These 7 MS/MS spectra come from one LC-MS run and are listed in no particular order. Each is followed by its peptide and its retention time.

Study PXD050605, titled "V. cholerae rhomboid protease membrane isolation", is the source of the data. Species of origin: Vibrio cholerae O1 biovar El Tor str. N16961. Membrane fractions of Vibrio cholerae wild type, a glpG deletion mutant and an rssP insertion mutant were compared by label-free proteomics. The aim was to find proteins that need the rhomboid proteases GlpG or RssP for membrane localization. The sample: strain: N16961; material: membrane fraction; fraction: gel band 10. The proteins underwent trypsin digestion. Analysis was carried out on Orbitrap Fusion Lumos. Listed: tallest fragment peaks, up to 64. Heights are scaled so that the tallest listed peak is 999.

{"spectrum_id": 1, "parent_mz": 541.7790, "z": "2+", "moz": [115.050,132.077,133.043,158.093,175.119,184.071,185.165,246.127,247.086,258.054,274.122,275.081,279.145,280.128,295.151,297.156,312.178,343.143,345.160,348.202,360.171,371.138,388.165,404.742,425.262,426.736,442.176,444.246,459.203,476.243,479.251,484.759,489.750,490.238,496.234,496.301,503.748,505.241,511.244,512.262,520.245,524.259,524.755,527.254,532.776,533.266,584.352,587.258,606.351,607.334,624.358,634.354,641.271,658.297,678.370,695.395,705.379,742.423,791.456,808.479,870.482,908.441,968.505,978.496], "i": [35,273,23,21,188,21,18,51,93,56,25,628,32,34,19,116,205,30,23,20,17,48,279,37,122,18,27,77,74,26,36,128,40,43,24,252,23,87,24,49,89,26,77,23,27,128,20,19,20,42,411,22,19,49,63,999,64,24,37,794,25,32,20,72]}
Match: NC(cam)LAQAIHR 0.99
Peak assignments: 133.043: immonium C(cam); 158.093: y1-NH3; 175.119: y1; 246.127: internal-C(cam)L-CO; 247.086: a2; 258.054: b2-NH3; 274.122: internal-C(cam)L; 275.081: b2; 295.151: y2-NH3; 312.178: y2; 345.160: internal-C(cam)LA; 348.202: y6++; 360.171: a3; 371.138: b3-NH3; 388.165: b3; 404.742: y7++; 425.262: y3; 442.176: b4-NH3; 459.203: b4; 476.243: y8-NH3++; 484.759: y8++; 496.301: y4; 532.776: p-H2O++; 533.266: p-NH3++; 587.258: b5; 607.334: y5-NH3; 624.358: y5; 641.271: b6-NH3; 658.297: b6; 678.370: y6-NH3; 695.395: y6; 791.456: y7-NH3; 808.479: y7; 908.441: b8; 968.505: y8
Recorded at 14.2 min

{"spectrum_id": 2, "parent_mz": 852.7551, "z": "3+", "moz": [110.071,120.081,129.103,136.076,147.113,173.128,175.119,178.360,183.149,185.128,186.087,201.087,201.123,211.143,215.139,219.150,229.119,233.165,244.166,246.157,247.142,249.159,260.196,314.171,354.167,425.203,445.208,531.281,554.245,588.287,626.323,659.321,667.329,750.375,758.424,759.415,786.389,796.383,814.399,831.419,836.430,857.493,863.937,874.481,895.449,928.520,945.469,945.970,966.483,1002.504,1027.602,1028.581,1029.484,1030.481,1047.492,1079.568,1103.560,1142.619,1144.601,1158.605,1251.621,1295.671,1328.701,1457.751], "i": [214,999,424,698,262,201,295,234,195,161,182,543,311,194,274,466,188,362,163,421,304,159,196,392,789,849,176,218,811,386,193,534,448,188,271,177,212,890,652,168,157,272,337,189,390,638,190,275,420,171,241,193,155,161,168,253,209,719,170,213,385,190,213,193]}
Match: (pyro)-QELAELYVGATFGDLAVHAGGGQNR 0.99
Peak assignments: 110.071: immonium H; 120.081: immonium F; 136.076: immonium Y; 175.119: y1; 185.128: internal-LA; 186.087: internal-GQ; 201.087: internal-AE; 201.123: internal-DL-CO; 229.119: internal-DL; 314.171: internal-ELA; 354.167: b3; 425.203: b4; 554.245: b5; 588.287: y6; 626.323: y13++; 659.321: y7; 667.329: b6; 750.375: y15++; 796.383: y8; 814.399: y17++; 863.937: y18++; 895.449: y9; 945.469: y19++; 945.970: y19++ M+1; 966.483: y10; 1079.568: y11; 1158.605: y23++; 1251.621: y13
Recorded at 24.6 min

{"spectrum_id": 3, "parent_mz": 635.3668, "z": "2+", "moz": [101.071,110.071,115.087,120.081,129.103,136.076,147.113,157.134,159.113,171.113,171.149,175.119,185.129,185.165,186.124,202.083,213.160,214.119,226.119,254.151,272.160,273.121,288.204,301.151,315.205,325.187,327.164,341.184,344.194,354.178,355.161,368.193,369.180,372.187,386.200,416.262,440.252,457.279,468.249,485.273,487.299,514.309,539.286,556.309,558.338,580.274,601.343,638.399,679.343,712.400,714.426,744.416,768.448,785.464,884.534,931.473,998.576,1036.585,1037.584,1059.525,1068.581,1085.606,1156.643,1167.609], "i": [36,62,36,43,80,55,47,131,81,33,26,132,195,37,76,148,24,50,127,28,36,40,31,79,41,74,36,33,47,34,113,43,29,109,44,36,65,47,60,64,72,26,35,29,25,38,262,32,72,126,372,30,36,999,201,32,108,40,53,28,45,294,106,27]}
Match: IASNVALNAQLR 0.99
Peak assignments: 101.071: immonium Q; 157.134: a2; 171.113: internal-VA; 175.119: y1; 185.129: b2; 186.124: internal-NV-CO; 202.083: internal-SN; 214.119: internal-NV; 254.151: b3-H2O; 272.160: b3; 273.121: internal-ASN; 288.204: y2; 301.151: internal-SNV; 368.193: b4-H2O; 369.180: b4-NH3; 372.187: internal-ASNV; 386.200: b4; 416.262: y3; 457.279: a5; 468.249: b5-NH3; 485.273: b5; 487.299: y4; 539.286: b6-NH3; 556.309: b6; 601.343: y5; 714.426: y6; 785.464: y7; 884.534: y8; 998.576: y9; 1068.581: y10-NH3; 1085.606: y10; 1156.643: y11
Recorded at 17.9 min

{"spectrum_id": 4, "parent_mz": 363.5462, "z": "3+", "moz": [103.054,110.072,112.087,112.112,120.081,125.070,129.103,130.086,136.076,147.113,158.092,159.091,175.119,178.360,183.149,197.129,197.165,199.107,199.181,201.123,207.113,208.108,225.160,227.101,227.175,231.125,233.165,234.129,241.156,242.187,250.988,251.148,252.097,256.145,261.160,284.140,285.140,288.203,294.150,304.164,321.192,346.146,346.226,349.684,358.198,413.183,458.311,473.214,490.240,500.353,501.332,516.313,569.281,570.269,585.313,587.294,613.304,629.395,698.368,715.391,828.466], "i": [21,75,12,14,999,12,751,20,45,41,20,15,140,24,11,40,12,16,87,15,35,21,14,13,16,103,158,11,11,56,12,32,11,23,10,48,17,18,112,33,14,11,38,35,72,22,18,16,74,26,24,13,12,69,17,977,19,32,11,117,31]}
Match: FLLKPWER 0.99
Peak assignments: 112.087: immonium R-NH3; 120.081: immonium F; 158.092: y1-NH3; 159.091: immonium W; 175.119: y1; 199.181: internal-LL-CO; 227.175: internal-LL; 233.165: a2; 242.187: internal-LK; 256.145: internal-PW-CO; 261.160: b2; 284.140: internal-PW; 294.150: y4++; 304.164: y2; 349.684: y5-NH3++; 358.198: y5++; 413.183: internal-PWE; 473.214: y3-NH3; 490.240: y3; 569.281: y4-H2O; 570.269: y4-NH3; 587.294: y4; 698.368: y5-NH3; 715.391: y5; 828.466: y6
Recorded at 20.9 min

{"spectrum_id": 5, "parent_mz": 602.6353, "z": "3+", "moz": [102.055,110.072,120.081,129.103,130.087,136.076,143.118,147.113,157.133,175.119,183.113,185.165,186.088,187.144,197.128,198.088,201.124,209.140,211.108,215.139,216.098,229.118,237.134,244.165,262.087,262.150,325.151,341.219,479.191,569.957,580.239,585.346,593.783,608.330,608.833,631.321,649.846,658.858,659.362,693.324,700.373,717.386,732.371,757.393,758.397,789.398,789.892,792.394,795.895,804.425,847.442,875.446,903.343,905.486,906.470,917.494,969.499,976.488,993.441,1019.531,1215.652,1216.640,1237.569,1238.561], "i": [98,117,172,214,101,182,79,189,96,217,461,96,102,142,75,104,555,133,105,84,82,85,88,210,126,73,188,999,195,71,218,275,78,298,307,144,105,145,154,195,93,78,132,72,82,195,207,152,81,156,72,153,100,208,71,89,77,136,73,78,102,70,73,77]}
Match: EVNM(ox)TPVYRDPFPPK 0.99
Peak assignments: 102.055: a1; 120.081: immonium F; 129.103: y1-H2O; 130.087: y1-NH3; 136.076: immonium Y; 147.113: y1; 197.128: internal-PV; 201.124: a2; 211.108: b2-H2O; 229.118: b2; 244.165: y2; 262.087: internal-NM(ox); 325.151: b3-H2O; 341.219: y3; 585.346: y5; 608.330: y10++; 608.833: y10++ M+1; 631.321: internal-PVYRD; 649.846: y11-H2O++; 658.858: y11++; 659.362: y11++ M+1; 700.373: y6; 732.371: y12++; 757.393: y13-CH4SO++; 789.398: y13++; 1019.531: y8; 1215.652: y10
Recorded at 18.1 min

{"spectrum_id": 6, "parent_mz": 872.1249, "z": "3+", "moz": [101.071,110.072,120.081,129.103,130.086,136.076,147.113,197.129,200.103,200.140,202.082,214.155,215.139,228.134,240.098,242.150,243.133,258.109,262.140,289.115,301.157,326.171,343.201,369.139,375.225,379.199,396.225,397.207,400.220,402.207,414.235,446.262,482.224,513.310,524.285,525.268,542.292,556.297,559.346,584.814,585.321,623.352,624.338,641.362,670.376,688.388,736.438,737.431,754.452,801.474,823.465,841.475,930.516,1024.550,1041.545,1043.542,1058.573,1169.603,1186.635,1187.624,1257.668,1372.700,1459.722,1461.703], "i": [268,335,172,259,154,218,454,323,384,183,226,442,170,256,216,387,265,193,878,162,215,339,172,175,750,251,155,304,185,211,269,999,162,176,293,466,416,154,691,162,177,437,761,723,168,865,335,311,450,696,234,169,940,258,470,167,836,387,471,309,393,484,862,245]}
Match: QLTAQVLSSNLSDAQQEIELALDK 0.99
Peak assignments: 101.071: a1; 129.103: y1-H2O; 130.086: y1-NH3; 147.113: y1; 197.129: internal-LT-H2O; 200.103: internal-AQ; 200.140: internal-QV-CO; 202.082: internal-SN; 214.155: a2; 215.139: internal-LT; 228.134: internal-QV; 240.098: internal-QE-H2O; 242.150: b2; 243.133: internal-EI; 258.109: internal-QE; 262.140: y2; 289.115: internal-SSN; 326.171: b3-NH3; 343.201: b3; 375.225: y3; 396.225: b4-H2O; 397.207: b4-NH3; 400.220: internal-TAQV; 414.235: b4; 446.262: y4; 524.285: b5-H2O; 525.268: b5-NH3; 542.292: b5; 559.346: y5; 584.814: y10-H2O++; 585.321: y10-H2O++ M+1; 623.352: b6-H2O; 624.338: b6-NH3; 641.362: b6; 670.376: y6-H2O; 688.388: y6; 736.438: b7-H2O; 754.452: b7; 801.474: y7; 823.465: b8-H2O; 841.475: b8; 930.516: y8; 1024.550: b10-H2O; 1041.545: y9-NH3; 1058.573: y9; 1169.603: y10-NH3; 1186.635: y10; 1257.668: y11; 1372.700: y12; 1459.722: y13
Recorded at 24.4 min

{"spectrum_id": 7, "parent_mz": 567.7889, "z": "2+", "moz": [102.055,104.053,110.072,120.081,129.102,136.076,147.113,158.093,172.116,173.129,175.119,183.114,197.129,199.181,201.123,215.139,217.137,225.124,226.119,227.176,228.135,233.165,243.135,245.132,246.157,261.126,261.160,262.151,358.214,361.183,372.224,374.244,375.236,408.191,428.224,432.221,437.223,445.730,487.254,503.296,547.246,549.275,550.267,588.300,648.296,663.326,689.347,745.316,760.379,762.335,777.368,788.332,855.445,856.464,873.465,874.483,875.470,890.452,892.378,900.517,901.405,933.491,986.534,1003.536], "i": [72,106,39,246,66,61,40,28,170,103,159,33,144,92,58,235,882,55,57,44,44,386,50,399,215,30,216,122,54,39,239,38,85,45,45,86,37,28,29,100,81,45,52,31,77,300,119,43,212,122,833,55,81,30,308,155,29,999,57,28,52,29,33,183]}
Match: MLLNC(cam)QLSR 0.99
Peak assignments: 104.053: immonium M; 158.093: y1-NH3; 173.129: internal-LS-CO; 175.119: y1; 183.114: internal-LS-H2O; 199.181: internal-LL-CO; 201.123: internal-LS; 217.137: a2; 227.176: internal-LL; 228.135: internal-LN; 245.132: b2; 262.151: y2; 358.214: b3; 375.236: y3; 445.730: y7++; 503.296: y4; 663.326: y5; 777.368: y6; 890.452: y7; 1003.536: y8
Further peaks fit a co-eluting peptide: FLLATTDPQK/2 at m/z 567.31, with 147.113: y1; 261.160: b2; 372.224: y3; 374.244: b3; 487.254: y4; 588.300: y5; 689.347: y6; 873.465: y8
Recorded at 18.6 min